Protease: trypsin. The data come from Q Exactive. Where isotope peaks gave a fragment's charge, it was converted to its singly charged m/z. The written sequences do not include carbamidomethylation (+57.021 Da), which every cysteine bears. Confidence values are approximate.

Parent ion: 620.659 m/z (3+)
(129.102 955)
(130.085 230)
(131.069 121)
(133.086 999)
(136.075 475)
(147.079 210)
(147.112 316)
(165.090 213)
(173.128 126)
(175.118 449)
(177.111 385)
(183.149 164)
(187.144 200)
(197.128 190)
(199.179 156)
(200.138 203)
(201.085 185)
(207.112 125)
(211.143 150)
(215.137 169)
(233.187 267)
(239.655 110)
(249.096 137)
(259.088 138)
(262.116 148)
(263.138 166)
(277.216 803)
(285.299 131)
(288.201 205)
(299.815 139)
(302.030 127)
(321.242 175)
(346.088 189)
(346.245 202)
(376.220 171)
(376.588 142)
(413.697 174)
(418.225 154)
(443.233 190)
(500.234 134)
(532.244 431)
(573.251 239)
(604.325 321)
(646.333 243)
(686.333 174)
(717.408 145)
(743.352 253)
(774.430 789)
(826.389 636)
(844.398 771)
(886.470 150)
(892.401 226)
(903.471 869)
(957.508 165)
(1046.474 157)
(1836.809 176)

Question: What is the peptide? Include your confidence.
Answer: KVDDDLGTIEGLEEAKK (prob. 99%)

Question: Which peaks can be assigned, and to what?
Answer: 129.10 -> y1-H2O; 130.09 -> y1-NH3; 147.11 -> y1; 211.14 -> b2-NH3; 346.09 -> int DDD; 346.25 -> y3; 413.70 -> b8-H2O++; 443.23 -> y8-H2O++; 573.25 -> b5; 604.33 -> y5; 686.33 -> b6; 717.41 -> y6; 743.35 -> b7; 774.43 -> y7; 826.39 -> b8-H2O; 844.40 -> b8; 903.47 -> y8

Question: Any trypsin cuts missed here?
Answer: The sequence shows 2: after K1 and K16.

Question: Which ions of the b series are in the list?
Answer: b5, b6, b7 and b8.

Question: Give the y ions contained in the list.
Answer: y1, y3, y5, y6, y7 and y8.